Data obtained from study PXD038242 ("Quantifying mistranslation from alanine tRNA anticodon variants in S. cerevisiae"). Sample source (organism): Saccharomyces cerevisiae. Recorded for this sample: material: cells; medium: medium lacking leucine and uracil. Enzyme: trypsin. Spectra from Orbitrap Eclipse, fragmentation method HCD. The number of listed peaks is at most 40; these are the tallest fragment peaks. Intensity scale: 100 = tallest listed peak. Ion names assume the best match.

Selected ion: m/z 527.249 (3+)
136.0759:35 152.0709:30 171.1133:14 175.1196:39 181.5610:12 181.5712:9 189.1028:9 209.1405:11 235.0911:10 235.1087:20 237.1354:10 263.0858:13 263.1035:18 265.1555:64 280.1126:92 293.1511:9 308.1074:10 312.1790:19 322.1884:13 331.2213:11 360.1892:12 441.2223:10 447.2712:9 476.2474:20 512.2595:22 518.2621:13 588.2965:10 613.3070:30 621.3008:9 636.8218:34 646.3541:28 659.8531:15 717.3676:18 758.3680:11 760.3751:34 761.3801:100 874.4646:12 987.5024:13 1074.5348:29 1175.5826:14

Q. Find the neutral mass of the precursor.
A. Computed: 1578.725 Da. Method: (m/z − 1.00728) × 3.

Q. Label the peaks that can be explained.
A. {"y1+ +R": 175.1196, "y2+ +H": 312.1790, "y3+ +E": 441.2223, "y4+ +A": 512.2595, "y5+ +T": 613.3070, "y6+ +F": 760.3751, "y8+ +GK[Acetyl]": 987.5024, "y9+ +S": 1074.5348, "y10+ +T": 1175.5826, "y10++": 588.2965, "y11++ +P": 636.8218, "b2+ +C[Carbamidomethyl]F": 308.1074, "a2+": 280.1126}

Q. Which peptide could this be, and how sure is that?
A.
1. C[Carbamidomethyl]FPTSGK[Acetyl]FTAEHR (0.99)

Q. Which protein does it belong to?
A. Uncharacterized peptidase YFR006W (YFR006W, P43590), residues 331 to 343.

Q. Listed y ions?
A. y1, y2, y3, y4, y5, y6, y8, y9, y10 and y11.